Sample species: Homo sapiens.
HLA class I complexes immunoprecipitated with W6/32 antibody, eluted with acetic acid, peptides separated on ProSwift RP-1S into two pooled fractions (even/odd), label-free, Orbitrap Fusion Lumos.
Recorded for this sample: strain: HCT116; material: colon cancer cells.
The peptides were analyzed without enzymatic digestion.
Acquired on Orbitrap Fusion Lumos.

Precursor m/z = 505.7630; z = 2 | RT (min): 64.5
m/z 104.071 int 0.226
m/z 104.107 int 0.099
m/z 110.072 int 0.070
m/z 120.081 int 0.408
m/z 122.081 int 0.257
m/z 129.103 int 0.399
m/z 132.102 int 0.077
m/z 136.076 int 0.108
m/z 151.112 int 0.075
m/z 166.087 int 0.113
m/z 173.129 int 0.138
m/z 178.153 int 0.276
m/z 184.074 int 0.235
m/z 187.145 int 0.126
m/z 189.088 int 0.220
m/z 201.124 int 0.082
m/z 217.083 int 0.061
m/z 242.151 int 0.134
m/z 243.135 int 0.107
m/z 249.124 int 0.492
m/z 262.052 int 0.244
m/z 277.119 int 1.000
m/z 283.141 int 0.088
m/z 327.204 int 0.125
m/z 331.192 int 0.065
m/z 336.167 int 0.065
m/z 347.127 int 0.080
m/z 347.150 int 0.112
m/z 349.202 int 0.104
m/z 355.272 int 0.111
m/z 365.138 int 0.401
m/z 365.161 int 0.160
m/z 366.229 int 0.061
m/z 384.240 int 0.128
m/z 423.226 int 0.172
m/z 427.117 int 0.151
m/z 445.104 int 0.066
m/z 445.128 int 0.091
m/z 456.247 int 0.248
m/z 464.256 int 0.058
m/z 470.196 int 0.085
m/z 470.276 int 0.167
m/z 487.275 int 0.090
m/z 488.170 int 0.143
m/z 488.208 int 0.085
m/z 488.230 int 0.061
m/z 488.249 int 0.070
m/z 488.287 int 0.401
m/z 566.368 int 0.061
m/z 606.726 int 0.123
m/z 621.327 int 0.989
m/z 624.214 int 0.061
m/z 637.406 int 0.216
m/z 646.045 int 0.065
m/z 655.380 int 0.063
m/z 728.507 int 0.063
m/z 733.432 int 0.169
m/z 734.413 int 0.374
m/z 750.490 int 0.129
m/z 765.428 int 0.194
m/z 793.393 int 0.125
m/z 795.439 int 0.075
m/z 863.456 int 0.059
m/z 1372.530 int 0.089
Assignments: 120.081 immonium F | 166.087 y1+ | 249.124 a2+ | 277.119 b2+ | 327.204 internal PTK | 423.226 y3+ | 456.247 internal PTKE | 621.327 y5+ | 734.413 y6+ | 863.456 y7+
Leading candidate: FEIPTKEF - 0.99
Modified residues: none
Precursor error: -0.6 ppm
Explained intensity: 36%
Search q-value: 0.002
Precursor neutral mass: 1009.511 Da